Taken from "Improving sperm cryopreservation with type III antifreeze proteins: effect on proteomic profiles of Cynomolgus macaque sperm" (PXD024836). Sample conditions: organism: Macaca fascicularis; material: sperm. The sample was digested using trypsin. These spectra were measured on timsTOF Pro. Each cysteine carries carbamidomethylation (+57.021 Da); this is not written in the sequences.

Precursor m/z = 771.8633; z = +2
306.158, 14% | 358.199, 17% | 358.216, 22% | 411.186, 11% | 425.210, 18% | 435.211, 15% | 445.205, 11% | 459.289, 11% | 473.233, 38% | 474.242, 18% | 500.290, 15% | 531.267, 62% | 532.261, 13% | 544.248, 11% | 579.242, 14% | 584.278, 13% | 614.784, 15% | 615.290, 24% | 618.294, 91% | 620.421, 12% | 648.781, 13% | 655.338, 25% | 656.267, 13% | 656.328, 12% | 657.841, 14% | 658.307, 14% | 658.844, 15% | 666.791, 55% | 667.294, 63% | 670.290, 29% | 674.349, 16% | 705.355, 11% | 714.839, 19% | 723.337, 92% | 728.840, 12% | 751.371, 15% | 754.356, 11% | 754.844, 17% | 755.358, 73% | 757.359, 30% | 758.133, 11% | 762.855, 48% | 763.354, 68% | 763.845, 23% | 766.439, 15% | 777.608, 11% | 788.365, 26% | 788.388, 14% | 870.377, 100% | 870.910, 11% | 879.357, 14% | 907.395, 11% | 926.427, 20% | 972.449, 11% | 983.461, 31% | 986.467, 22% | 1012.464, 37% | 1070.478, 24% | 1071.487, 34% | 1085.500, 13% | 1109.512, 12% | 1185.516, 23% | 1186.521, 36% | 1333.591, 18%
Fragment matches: 306.16 (y2), 531.27 (y4), 618.29 (y5), 755.36 (y6), 870.38 (y7), 983.46 (y8), 1070.48 (y9), 1185.52 (y10), 666.79 (y11^2+), 723.34 (y12^2+), 473.23 (b4), 788.37 (b7), 1012.46 (b9), 1109.51 (b10), 655.34 (b6-18), 762.86 (precursor-18^2+), 763.35 (precursor-17^2+), 667.29 (y11^2+ M+1)
Peptide call: PLFDSLDHSPQMR - almost certain, 99%
Precursor error: -11.4 ppm | Cleavages seen: 11 of 12 | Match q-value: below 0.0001 | Measured neutral mass: 1541.712 Da | Order not shown by the fragments: M12-R13